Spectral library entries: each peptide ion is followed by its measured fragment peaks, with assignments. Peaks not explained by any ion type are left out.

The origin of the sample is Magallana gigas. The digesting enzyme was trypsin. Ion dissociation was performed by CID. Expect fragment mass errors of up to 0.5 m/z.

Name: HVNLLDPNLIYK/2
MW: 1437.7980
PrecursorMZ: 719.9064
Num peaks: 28
237.23 15 b2+
310.30 8 y2+
333.33 10 b3-H2O+
423.36 5 y3+
464.36 11 b4+
577.41 18 b5+
578.41 5 b5+ 13C
674.51 7 b6-H2O+
692.47 91 b6+
693.45 31 b6+ 13C
710.74 31 precursor-H2O++
747.53 100 y6+
748.61 33 y6+ 13C
862.53 30 y7+
863.60 9 y7+ 13C
903.59 17 b8+
975.62 26 y8+
976.63 12 y8+ 13C
1016.61 10 b9+
1088.66 9 y9+
1089.78 6 y9+ 13C
1112.71 8 b10-NH3+
1129.71 18 b10+
1130.67 9 b10+ 13C
1202.73 79 y10+
1203.73 43 y10+ 13C
1292.84 6 b11+
1301.80 9 y11+
Assignment confidence: 0.99

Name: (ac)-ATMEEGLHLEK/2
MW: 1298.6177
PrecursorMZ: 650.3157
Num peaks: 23
276.22 10 y2+
389.26 18 y3+
475.20 17 b4+
526.26 32 y4+
527.38 9 y4+ 13C
543.34 34 y9++
593.93 78 y10++
604.27 10 b5+
622.35 15 y5-NH3+
641.14 100 precursor-H2O++
661.24 12 b6+
696.35 49 y6+
697.37 17 y6+ 13C
825.41 46 y7+
826.53 17 y7+ 13C
911.38 25 b8+
912.31 9 b8+ 13C
954.45 44 y8+
955.46 20 y8+ 13C
1024.42 23 b9+
1085.43 9 y9+
1153.44 21 b10+
1154.58 11 b10+ 13C
Assignment confidence: 0.99

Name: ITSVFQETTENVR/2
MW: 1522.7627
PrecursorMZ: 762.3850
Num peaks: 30
284.26 8 b3-H2O+
383.23 19 b4-H2O+
388.28 16 y3+
517.28 22 y4+
518.27 7 y4+ 13C
520.30 6 a5+
530.31 9 b5-H2O+
562.42 24 y9++
618.34 29 y5+
619.33 11 y5+ 13C
655.41 25 y11++
658.40 13 b6-H2O+
676.34 11 b6+
719.38 64 y6+
720.34 20 y6+ 13C
753.53 100 precursor-H2O++
787.44 7 b7-H2O+
805.28 9 b7+
848.40 59 y7+
849.34 22 y7+ 13C
888.40 9 b8-H2O+
976.39 55 y8+
977.44 28 y8+ 13C
1106.48 9 y9-NH3+
1123.46 65 y9+
1124.44 42 y9+ 13C
1136.60 6 b10+
1309.60 15 y11+
1310.57 8 y11+ 13C
1349.54 8 b12+
Assignment confidence: 0.99

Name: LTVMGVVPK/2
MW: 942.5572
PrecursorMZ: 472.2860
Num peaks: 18
187.17 10 a2+
215.15 17 b2+
244.19 18 y2+
296.30 11 b3-H2O+
343.32 8 y3+
365.39 11 y7++
445.36 9 b4+
463.46 100 precursor-H2O++
499.33 21 y5+
583.36 8 b6-H2O+
601.36 6 b6+
630.36 29 y6+
682.39 7 b7-H2O+
700.29 42 b7+
701.38 7 b7+ 13C
729.44 64 y7+
730.44 12 y7+ 13C
830.46 5 y8+
Assignment confidence: 0.99